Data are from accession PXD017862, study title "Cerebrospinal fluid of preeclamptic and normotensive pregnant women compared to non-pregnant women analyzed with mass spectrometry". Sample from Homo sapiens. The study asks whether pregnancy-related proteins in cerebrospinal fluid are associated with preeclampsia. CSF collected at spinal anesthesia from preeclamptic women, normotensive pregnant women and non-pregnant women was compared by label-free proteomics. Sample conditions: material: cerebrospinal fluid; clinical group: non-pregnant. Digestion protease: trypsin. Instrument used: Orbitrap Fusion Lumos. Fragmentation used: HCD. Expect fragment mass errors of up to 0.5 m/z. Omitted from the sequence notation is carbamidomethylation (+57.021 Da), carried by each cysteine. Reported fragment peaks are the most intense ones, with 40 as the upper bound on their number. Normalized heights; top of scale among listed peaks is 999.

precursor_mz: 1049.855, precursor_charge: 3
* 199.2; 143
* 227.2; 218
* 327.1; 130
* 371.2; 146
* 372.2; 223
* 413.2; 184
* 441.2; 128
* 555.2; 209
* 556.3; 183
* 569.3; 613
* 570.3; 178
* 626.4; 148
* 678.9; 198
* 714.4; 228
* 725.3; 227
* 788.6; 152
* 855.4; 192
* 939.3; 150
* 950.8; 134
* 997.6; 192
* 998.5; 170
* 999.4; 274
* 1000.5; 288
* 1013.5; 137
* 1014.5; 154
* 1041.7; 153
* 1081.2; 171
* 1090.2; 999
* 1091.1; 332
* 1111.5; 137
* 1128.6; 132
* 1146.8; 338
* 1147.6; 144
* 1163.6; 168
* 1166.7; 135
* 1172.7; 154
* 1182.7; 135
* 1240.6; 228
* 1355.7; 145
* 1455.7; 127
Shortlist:
1. LIADAWNAIPDNLDAVVDLQGGGHSYFFK selected as M+1 (possible, 50%)
2. LIADAWNAIPDNLDAVVDLQ[+0.9840]GGGHSYFFK (unlikely, 15%)
3. LIADAWNAIPDN[+0.9840]LDAVVDLQGGGHSYFFK (unlikely, 10%)
Ion assignments, assuming the first:
441.2	y3
999.4	y9
1240.6	y11
1355.7	y12
1041.7	y19^2
1090.2	y20^2
1146.8	y21^2
950.8	y26^3
227.2	b2
413.2	b4
855.4	b8
1081.2	y20-18^2
1163.6	b11-17
199.2	a2
788.6	b15-18^2 or y22^3